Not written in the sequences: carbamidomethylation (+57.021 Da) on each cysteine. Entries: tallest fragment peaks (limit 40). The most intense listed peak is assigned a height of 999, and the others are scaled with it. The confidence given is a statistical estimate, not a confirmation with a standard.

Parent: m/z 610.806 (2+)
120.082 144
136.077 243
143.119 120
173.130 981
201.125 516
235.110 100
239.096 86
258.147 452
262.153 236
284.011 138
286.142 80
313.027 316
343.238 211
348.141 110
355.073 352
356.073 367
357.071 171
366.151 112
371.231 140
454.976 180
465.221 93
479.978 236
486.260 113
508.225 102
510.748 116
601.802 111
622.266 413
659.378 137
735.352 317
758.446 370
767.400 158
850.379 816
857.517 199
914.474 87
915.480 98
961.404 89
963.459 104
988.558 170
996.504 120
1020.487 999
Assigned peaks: 262.153 (y2 +SR); 508.225 (y4 +MD); 622.266 (y5 +N); 735.352 (y6 +I); 850.379 (y7 +D); 963.459 (y8 +L); 1020.487 (y9 +G); 510.748 (y9(2+)); 201.125 (b2 +SL); 258.147 (b3 +G); 371.231 (b4 +L); 486.260 (b5 +D); 173.130 (a2); 343.238 (a4); 601.802 (precursor-H2O(2+)); 286.142 (int(GLD))
Leading candidate: SLGLDINMDSR
Assignment confidence: almost certain, 99%
PTMs: none
Theoretical neutral mass: 1219.5867 Da
Backbone bonds with an ion: 7 of 10
Taxon: Homo sapiens

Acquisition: Origin (species): Homo sapiens. The protease here was trypsin. The data were collected using HCD fragmentation.